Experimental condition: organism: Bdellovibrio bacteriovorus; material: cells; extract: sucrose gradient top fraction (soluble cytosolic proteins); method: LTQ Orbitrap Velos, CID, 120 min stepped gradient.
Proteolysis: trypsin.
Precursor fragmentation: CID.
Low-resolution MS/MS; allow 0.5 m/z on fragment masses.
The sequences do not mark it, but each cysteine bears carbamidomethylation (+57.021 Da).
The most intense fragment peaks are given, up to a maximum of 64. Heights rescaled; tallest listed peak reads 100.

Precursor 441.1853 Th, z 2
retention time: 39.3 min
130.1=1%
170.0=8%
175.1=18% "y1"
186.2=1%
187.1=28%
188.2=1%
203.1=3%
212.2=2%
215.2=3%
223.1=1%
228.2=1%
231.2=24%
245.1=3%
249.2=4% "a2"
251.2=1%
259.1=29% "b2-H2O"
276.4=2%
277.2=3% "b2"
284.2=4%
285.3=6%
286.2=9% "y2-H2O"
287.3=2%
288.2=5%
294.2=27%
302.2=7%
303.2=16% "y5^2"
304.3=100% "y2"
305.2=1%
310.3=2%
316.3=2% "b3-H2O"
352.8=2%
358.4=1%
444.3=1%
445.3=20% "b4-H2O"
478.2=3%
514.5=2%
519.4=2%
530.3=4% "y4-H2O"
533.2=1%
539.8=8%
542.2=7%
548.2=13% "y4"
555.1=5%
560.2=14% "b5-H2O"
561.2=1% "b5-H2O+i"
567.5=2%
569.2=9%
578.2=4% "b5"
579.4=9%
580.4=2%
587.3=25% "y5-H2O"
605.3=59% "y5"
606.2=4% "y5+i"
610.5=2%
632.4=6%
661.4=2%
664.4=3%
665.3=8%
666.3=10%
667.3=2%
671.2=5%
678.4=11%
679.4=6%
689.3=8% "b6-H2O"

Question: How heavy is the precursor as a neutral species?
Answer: Using (m/z − 1.00728) × 2, the mass is 880.356 Da.

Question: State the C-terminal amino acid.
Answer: Arginine (R).

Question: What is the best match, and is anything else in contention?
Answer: EFGEDER
How sure: 90%
Lower-ranked matches: nothing close